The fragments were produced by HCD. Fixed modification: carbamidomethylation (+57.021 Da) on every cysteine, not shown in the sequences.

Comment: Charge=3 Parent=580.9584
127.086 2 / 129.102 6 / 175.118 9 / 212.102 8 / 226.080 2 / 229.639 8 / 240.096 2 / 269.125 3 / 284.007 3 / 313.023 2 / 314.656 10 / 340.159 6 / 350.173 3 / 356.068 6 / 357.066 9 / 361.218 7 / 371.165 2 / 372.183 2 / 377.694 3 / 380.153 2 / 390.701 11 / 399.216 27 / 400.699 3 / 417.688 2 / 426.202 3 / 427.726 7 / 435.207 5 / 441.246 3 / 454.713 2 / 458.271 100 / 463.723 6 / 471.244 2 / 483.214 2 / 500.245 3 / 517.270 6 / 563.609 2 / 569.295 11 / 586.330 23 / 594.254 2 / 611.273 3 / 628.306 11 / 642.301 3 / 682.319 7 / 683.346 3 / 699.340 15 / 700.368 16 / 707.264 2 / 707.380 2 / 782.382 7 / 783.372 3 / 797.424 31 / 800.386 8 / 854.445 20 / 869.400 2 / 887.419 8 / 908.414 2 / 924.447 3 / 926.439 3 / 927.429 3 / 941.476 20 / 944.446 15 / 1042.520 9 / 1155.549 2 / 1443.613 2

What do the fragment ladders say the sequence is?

The 3+ precursor ion, m/z 580.9584, has neutral mass 1739.853 Da.

y-ion series, C-terminus onward, starting at 19.018 (water plus a proton):
y1 175.118: +156.100 = R
y3 361.218: +186.100 = perhaps S + V (order unknown)
y4 458.271: +97.053 = P
y5 586.330: +128.059 = Q
y6 700.368: +114.038 = N
y7 797.424: +97.056 = P
y8 854.445: +57.021 = G
y9 941.476: +87.031 = S
y10 1042.520: +101.044 = T
MH+ exceeds the last y ion by 698.34, corresponding to an open gap

b series from the N-terminal end, starting value H+ (1.007):
b(n) 372.183: +371.176 = an open gap
b(n) 500.245: +128.062 = Q
b(n) 628.306: +128.061 = Q
b(n) 699.340: +71.034 = A
b(n) 800.386: +101.046 = T
b(n) 887.419: +87.033 = S
b(n) 944.446: +57.027 = G

These steps get as far as <gap 371.176>QQATSGPNQP<gap 186.100>R, leaving the gaps open.

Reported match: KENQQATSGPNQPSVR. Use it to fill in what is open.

371.176: KEN, 371.180 by calculation
186.100: SV, 186.100 by calculation
Total: 1739.855 Da calculated, 1739.853 Da from the precursor.

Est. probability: 99%
Fragment matches: 175.118 y1 | 361.218 y3 | 458.271 y4 | 229.639 y4(2+) | 586.330 y5 | 700.368 y6 | 797.424 y7 | 399.216 y7(2+) | 854.445 y8 | 427.726 y8(2+) | 941.476 y9 | 471.244 y9(2+) | 1042.520 y10 | 372.183 b3 | 500.245 b4 | 628.306 b5 | 314.656 b5(2+) | 699.340 b6 | 350.173 b6(2+) | 800.386 b7 | 400.699 b7(2+) | 887.419 b8 | 944.446 b9 | 642.301 b12(2+) | 441.246 y4-17 | 683.346 y6-17 | 390.701 y7-17(2+) | 924.447 y9-17 | 483.214 b4-17 | 611.273 b5-17 | 682.319 b6-17 | 782.382 b7-18 | 869.400 b8-18 | 435.207 b8-18(2+) | 463.723 b9-18(2+) | 212.102 int(PN) | 269.125 int(GPN) | 340.159 int(PNQ) | 371.165 int(NQQ)